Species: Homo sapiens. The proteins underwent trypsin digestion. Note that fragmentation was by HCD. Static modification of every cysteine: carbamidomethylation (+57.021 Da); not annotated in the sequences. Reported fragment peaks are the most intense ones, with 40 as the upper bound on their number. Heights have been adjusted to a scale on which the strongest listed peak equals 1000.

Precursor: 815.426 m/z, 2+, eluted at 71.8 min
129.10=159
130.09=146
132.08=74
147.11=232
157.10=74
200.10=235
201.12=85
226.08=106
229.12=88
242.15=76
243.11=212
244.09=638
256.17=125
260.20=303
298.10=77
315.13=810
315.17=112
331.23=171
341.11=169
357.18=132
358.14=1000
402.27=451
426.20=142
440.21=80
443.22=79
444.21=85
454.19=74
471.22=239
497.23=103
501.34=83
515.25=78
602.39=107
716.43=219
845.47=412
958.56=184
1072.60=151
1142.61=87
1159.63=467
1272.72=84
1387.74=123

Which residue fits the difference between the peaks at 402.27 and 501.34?
Spacing 99.07 -> valine (V), residue mass 99.07.

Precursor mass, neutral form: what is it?
In daltons, 1628.837, from (m/z − 1.00728) × 2.

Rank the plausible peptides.
- [Carbamyl]-AQDLSNLENTVAALK, 99%

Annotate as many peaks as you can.
y1-H2O 129.10
y1-NH3 130.09
y1 147.11
internal LS 201.12
b2-NH3 226.08
internal DL 229.12
internal VAA 242.15
b2 243.11
internal QD 244.09
internal AAL 256.17
y2 260.20
internal LSN 315.17
y3 331.23
b3-NH3 341.11
internal QDL 357.18
b3 358.14
y4 402.27
a4 443.22
internal QDLS 444.21
b4-NH3 454.19
b4 471.22
y5 501.34
y6 602.39
y7 716.43
y8 845.47
y9 958.56
y10 1072.60
y11-NH3 1142.61
y11 1159.63
y12 1272.72
y13 1387.74

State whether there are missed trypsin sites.
Zero missed sites.